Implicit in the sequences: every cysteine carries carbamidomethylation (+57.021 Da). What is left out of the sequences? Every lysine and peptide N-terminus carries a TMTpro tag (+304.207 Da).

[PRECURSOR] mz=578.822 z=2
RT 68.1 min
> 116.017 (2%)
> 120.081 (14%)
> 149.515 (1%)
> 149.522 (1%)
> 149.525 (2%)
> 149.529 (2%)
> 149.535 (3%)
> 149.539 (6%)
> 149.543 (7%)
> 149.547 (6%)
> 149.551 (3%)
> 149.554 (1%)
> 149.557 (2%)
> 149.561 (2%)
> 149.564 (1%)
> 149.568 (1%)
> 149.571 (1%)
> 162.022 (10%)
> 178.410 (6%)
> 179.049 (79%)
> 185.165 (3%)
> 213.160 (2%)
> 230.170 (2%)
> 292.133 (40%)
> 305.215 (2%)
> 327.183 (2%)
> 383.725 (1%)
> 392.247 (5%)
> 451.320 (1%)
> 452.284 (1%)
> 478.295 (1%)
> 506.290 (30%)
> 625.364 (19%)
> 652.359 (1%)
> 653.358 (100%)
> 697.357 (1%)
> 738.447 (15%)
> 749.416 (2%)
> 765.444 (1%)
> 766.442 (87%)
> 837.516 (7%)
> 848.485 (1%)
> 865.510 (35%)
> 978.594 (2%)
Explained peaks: b3 at 653.358; b4 at 766.442; y1 at 179.049; y2 at 292.133; b5 at 865.510; b2 at 506.290; a3 at 625.364; a4 at 738.447; immonium F at 120.081; a5 at 837.516; b1 at 392.247; LV-CO internal at 185.165; b6 at 978.594; whole tag at 305.215; b4-NH3 at 749.416; LV internal at 213.160; a2 at 478.295; b5-NH3 at 848.485
Likeliest peptide: SNFLVLC (99%)
Formula: C46[13C]7H86N10[15N]2O14S
Calculated mass: 1155.6283 Da
Share of listed intensity explained: 87%
Bonds covered: 6 of 6
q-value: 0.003
Species: Homo sapiens
Stretches of unproven order: none

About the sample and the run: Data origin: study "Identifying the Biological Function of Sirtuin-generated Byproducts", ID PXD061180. The sample analysed here came from Homo sapiens. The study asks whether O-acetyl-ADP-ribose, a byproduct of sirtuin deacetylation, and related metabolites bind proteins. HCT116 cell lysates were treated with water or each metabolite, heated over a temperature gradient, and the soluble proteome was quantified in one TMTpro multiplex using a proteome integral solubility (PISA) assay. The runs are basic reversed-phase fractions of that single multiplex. The sample: strain: HCT116; material: cell lysate; extract: soluble fraction after 48-58 °C heat gradient; multiplexed treatments: water control, O-acetyl-ADP-ribose, ADP-ribose, nicotinamide, NAD, AMP (1 mM each). Protein cleavage by trypsin. How were the spectra acquired? On Orbitrap Fusion Lumos, using HCD.